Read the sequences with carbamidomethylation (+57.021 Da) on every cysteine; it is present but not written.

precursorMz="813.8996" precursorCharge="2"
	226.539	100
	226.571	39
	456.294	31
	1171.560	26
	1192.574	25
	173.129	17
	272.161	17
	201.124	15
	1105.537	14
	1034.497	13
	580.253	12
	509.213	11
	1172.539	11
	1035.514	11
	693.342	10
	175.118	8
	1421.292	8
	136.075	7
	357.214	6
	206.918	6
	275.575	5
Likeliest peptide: SIAYSAGGNLLASCSR (confident, 99%)
Modifications: only the fixed ones; Molecular formula: C67H111N21O24S; Monoisotopic mass: 1625.7832 Da; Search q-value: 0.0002; Source protein: Probable cytosolic iron-sulfur protein assembly protein 1 (CIA1, S8DXS6); Residues: 135-150; Residues whose order the peaks leave open: S1-I2, G7-L10, S13-S15
Marked peaks: 1192.57 -> y12, 173.13 -> a2, 272.16 -> b3, 201.12 -> b2, 1105.54 -> y11, 1034.50 -> y10, 580.25 -> y5, 509.21 -> y4, 693.34 -> y6, 175.12 -> y1, 136.08 -> imm. Y

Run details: The sample comes from Fomitopsis pinicola. Proteins were proteolysed with trypsin. Measurements were performed with Orbitrap Exploris 480 as the instrument.